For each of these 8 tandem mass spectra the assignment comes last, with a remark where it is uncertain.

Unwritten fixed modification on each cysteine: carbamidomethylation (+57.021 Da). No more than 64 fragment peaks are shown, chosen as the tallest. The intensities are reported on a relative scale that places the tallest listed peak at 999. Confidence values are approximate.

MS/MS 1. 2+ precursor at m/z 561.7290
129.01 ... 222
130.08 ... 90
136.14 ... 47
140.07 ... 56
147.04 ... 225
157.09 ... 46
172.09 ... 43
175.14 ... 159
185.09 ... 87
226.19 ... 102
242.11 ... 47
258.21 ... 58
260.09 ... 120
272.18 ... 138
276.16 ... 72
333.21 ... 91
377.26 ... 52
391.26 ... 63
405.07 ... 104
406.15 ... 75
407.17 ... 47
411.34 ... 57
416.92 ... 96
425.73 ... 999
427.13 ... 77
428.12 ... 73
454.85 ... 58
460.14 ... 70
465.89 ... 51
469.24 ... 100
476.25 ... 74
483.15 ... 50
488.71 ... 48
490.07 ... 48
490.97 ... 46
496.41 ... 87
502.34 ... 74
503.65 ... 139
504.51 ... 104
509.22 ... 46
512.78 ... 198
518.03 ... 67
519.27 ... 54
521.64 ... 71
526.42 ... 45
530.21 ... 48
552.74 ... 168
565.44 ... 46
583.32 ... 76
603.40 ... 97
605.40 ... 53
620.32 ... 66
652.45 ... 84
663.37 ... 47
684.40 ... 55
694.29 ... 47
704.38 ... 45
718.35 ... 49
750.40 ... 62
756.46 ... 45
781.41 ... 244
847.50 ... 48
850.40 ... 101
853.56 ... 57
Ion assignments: Y immonium at 136.14; y1 or a2 at 147.04; b2-18 at 157.09; b2 at 175.14; y2 at 333.21; y6^2+ at 391.26; y7-98^2+ at 425.73; y8-98^2+ at 469.24; y3 at 496.41; precursor-98^2+ at 512.78; precursor-18^2+ at 552.74; y4 at 583.32; y5 at 684.40; y6 at 781.41; y7-98 at 850.40
Best candidate: SSS[+79.9663]PTSYWK
Confidence in the match: almost certain, 98%
Calculated mass: 1121.4431 Da

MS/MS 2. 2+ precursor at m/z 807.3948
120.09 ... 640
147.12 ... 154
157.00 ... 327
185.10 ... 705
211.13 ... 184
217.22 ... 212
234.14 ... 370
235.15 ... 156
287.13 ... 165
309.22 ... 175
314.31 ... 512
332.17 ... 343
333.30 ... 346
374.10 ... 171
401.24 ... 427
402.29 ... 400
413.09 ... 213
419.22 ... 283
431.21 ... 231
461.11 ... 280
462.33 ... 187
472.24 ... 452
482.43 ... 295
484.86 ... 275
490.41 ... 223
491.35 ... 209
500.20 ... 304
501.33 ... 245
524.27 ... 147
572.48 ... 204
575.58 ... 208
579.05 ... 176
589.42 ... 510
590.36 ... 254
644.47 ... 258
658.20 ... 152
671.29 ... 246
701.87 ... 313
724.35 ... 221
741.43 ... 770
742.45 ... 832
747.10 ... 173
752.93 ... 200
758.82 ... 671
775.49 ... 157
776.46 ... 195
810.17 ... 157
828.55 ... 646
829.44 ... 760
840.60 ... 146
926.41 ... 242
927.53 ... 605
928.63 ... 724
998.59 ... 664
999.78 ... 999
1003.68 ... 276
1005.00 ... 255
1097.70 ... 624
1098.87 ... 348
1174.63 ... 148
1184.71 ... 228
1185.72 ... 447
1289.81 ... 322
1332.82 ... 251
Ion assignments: F immonium at 120.09; y1 at 147.12; a2 at 157.00; b2 at 185.10; y2-17 at 217.22; y2 at 234.14; b3 at 332.17; b4-18 at 401.24; b4 at 419.22; b5-18 or y10-98^2+ at 500.20; b6 at 589.42; b6 isotope at 590.36; y6-98 at 644.47; y6-18 at 724.35; y7-98 at 741.43; y6 at 742.45; precursor-98^2+ at 758.82; b8 at 775.49; y8-98 at 828.55; y8 at 926.41; y9-98 at 927.53; y10-98 at 998.59; y11-98 at 1097.70; y11-98 isotope at 1098.87; y12-98 at 1184.71
Best candidate: SPFSVAVSPS[+79.9663]LDLSK
Confidence in the match: highly likely, 90%
Alternative assignments: SPFSVAVS[+79.9663]PSLDLSK (less likely, 10%)
The site of the modification is ambiguous.
Calculated mass: 1612.7750 Da

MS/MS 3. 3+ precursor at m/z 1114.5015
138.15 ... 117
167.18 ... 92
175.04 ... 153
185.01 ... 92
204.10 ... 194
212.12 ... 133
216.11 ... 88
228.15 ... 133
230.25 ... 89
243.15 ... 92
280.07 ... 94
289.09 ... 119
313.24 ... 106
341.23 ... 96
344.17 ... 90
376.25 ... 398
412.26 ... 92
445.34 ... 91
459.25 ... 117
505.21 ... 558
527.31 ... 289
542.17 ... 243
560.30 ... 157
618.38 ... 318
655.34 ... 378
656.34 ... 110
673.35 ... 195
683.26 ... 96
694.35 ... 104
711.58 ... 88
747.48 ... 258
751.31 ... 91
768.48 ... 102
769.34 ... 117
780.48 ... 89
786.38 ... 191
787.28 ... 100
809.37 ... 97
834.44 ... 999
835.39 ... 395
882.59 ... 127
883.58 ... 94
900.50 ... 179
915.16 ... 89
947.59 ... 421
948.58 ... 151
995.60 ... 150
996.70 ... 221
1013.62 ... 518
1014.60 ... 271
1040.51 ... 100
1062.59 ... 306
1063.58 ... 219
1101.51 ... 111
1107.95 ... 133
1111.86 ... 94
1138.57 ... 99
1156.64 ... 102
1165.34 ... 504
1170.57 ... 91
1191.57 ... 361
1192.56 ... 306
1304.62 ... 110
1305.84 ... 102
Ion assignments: y1 or a2 at 175.04; b2-18 at 185.01; y2 at 289.09; b3-18 at 313.24; y3 at 376.25; b4 at 459.25; y4 at 505.21; b5 at 560.30; y5 at 618.38; b6-18 at 655.34; b6 at 673.35; y6 at 747.48; b7-18 at 768.48; b7 at 786.38; b7 isotope at 787.28; y7 at 834.44; y7 isotope at 835.39; b8 at 900.50; y8 at 947.59; y8 isotope at 948.58; b9-18 at 995.60; b9 at 1013.62; b9 isotope at 1014.60; y9 at 1062.59; y9 isotope at 1063.58; y20^2+ at 1165.34; y10 at 1191.57; y10 isotope at 1192.56; y11 at 1304.62
Best candidate: DSQQTLINIPSLNDSDS[+79.9663]EIEDISEIESNR
Confidence in the match: about even, 40%
Alternative assignments: DSQQTLINIPS[+79.9663]LNDSDSEIEDISEIESNR (about even, 40%); DSQQTLINIPSLNDS[+79.9663]DSEIEDISEIESNR (less likely, 20%)
The site of the modification is ambiguous.

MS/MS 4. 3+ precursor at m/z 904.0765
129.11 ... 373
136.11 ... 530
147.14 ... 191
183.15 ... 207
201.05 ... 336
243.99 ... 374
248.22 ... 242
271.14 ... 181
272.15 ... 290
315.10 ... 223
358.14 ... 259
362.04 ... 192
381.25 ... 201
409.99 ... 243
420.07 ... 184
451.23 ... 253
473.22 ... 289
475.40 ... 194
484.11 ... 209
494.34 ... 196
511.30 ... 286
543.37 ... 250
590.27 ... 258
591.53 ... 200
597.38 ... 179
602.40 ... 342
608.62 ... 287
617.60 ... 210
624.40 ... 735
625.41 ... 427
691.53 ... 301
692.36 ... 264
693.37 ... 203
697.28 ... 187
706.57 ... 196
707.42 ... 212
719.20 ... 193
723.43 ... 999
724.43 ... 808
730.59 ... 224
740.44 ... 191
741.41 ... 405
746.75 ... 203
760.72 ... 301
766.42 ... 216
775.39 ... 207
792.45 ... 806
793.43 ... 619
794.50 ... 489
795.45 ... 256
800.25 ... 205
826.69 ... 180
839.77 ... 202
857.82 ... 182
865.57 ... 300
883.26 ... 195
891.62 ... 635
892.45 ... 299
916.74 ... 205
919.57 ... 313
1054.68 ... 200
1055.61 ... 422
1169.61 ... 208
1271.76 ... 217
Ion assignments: y1-18 at 129.11; Y immonium at 136.11; y1 at 147.14; y2 at 248.22; y4 at 475.40; y5 at 590.27; y6 at 691.53; b6 at 740.44; b7-98 at 741.41; y7-17 at 775.39; y7 at 792.45; y15^2+ at 865.57; y8 at 891.62; y8 isotope at 892.45; y9 at 1054.68; y10 at 1169.61
Best candidate: T[+79.9663]SNPFLVAAQDSETDYVTTDNLTK
Confidence in the match: about even, 50%
Alternative assignments: TS[+79.9663]NPFLVAAQDSETDYVTTDNLTK (about even, 45%)
The site of the modification is ambiguous.

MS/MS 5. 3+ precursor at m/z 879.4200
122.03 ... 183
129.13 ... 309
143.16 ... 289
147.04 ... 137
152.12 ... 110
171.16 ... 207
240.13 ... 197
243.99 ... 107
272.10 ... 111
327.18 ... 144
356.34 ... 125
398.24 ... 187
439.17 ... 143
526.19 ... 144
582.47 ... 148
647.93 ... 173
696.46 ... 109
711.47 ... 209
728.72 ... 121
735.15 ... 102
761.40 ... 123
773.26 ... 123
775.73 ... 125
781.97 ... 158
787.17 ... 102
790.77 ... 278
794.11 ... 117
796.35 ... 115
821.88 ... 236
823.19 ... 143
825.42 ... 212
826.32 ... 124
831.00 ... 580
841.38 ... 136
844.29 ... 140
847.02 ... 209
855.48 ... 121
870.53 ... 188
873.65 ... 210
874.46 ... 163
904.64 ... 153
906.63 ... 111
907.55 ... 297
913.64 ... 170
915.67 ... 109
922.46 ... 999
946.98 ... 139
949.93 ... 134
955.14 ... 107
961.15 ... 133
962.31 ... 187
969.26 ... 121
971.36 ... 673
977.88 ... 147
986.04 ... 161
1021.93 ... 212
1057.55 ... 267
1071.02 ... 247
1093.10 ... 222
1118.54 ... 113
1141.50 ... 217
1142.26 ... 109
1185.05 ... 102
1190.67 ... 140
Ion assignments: a2 at 143.16; b2 at 171.16; b3-18 at 240.13; y2 at 272.10; y6^2+ at 356.34; y5 at 582.47; y18^3+ at 647.93; b8 at 696.46; y6 at 711.47; y15^2+ at 790.77; y23^3+ at 794.11; precursor-98^3+ at 847.02; y17^2+ at 922.46; y18^2+ at 971.36; b11 at 1057.55; y22^2+ or y23-98^2+ at 1141.50
Best candidate: AVSPAAAQPPS[+79.9663]PSSAEKPGDEPGRPR
Confidence in the match: more likely than not, 70%
Alternative assignments: AVSPAAAQPPSPS[+79.9663]SAEKPGDEPGRPR (less likely, 10%); AVSPAAAQPPSPSS[+79.9663]AEKPGDEPGRPR (less likely, 10%)
The site of the modification is ambiguous.

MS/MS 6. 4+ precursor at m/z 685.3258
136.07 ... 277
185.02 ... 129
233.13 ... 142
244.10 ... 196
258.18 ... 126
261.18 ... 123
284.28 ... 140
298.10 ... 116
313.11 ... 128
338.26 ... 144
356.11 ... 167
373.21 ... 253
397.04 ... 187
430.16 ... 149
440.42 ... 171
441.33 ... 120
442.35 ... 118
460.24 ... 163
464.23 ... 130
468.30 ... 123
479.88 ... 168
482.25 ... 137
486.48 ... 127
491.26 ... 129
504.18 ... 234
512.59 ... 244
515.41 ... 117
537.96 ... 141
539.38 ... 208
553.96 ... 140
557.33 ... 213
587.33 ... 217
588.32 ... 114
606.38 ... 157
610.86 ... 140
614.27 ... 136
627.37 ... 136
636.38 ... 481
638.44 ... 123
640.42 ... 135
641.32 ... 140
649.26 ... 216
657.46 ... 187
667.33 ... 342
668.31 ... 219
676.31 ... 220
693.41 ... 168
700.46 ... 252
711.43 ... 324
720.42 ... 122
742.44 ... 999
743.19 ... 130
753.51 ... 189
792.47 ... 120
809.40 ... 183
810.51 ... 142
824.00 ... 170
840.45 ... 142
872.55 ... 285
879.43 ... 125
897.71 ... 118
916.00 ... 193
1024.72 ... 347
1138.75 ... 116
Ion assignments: Y immonium at 136.07; y2 at 284.28; b4 at 440.42; y4 at 468.30; y5 at 539.38; y6 at 638.44; b8-98 at 640.42; b9-98 at 711.43; b8-18 at 720.42; y14^2+ at 742.44; y7 at 753.51; b9 at 809.40; y15^2+ at 824.00; y8 at 840.45; y16^2+ at 872.55; y17^2+ at 916.00; y10 at 1024.72; y11 at 1138.75
Best candidate: S[+79.9663]SKGGPGSAVSPYPTFNPSSDVAALHK
Confidence in the match: about even, 45%
Alternative assignments: SS[+79.9663]KGGPGSAVSPYPTFNPSSDVAALHK (less likely, 35%); SSKGGPGS[+79.9663]AVSPYPTFNPSSDVAALHK (less likely, 15%)
The site of the modification is ambiguous.

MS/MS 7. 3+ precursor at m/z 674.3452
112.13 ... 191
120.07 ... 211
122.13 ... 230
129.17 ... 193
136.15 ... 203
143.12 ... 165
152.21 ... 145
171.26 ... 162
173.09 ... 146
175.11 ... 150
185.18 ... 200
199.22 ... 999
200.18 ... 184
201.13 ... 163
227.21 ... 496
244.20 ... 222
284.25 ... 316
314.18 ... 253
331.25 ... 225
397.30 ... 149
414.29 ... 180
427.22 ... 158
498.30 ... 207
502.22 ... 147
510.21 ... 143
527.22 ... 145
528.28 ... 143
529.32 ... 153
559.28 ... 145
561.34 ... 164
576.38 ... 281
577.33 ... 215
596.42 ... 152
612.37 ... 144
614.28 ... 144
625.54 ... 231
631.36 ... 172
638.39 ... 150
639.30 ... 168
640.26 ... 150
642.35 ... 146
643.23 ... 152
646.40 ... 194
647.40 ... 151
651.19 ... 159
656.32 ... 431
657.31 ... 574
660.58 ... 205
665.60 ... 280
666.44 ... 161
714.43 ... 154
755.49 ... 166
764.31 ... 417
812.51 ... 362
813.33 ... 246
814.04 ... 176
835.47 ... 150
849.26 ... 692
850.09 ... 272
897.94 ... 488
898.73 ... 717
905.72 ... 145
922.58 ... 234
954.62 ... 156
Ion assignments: y1-18 at 129.17; a2 at 199.22; b2 at 227.21; b3 at 284.25; y3-17 or y5^2+ at 314.18; y3 at 331.25; b4 at 397.30; y4 at 498.30; y5-98 at 529.32; b11-18^2+ at 596.42; a6 at 612.37; y6-98 at 657.31; y7-98 at 714.43; y6 at 755.49; y7 at 812.51; y7 isotope at 813.33; y16-98^2+ at 849.26; y16^2+ at 897.94; y17-98^2+ at 905.72; y17^2+ at 954.62
Best candidate: LLGLNELDDLLGKES[+79.9663]PSK
Confidence in the match: highly likely, 90%
Alternative assignments: LLGLNELDDLLGKESPS[+79.9663]K (less likely, 10%)
The site of the modification is ambiguous.
Calculated mass: 2020.0130 Da

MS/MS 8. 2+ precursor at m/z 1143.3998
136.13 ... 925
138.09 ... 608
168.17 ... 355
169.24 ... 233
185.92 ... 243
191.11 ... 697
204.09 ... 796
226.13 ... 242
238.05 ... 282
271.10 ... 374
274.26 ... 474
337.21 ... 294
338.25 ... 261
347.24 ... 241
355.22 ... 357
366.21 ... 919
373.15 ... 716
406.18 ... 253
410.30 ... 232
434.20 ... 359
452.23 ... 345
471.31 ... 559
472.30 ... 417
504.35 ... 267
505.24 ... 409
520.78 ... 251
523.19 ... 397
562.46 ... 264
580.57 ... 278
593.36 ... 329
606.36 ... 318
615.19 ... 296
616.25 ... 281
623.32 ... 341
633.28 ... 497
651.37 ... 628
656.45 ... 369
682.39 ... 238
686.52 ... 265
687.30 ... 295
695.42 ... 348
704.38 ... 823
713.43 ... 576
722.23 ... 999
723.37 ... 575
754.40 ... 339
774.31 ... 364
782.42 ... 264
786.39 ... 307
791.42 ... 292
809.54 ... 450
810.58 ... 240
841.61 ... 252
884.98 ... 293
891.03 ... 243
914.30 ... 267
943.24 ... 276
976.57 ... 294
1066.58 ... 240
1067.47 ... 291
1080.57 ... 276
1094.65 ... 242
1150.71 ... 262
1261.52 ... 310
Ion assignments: Y immonium at 136.13; y2 at 191.11; a4 at 337.21; b4-18 at 347.24; y4-98 at 373.15; b5-18 at 434.20; b5 at 452.23; y4 at 471.31; b6-18 at 562.46; b7-18 at 633.28; b7 at 651.37; b8-18 at 704.38; b8 at 722.23; b8 isotope at 723.37; b9-18 at 791.42; b9 at 809.54; b9 isotope at 810.58; b10 at 976.57; precursor-98^2+ at 1094.65
Best candidate: GGSYSQAASS[+79.9663]DS[+79.9663]AQGSDVS[+79.9663]LTA
Confidence in the match: less likely, 25%
Alternative assignments: GGSYSQAASSDS[+79.9663]AQGS[+79.9663]DVS[+79.9663]LTA (less likely, 20%); GGSYSQAASS[+79.9663]DSAQGS[+79.9663]DVS[+79.9663]LTA (less likely, 15%); GGSYSQAAS[+79.9663]SDS[+79.9663]AQGSDVS[+79.9663]LTA (less likely, 10%); anything else (less likely, 30%)
The site of the modification is ambiguous.

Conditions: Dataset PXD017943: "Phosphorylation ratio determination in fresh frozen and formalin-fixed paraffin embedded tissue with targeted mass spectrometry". The sample derives from Homo sapiens. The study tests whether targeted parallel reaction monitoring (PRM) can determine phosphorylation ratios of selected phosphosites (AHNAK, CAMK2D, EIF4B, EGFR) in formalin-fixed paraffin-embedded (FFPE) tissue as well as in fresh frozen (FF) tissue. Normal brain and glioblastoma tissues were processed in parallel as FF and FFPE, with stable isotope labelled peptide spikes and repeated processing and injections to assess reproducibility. The spectra were recorded on Orbitrap Fusion Lumos. Fragment masses are of low resolution, good to about 0.5 m/z.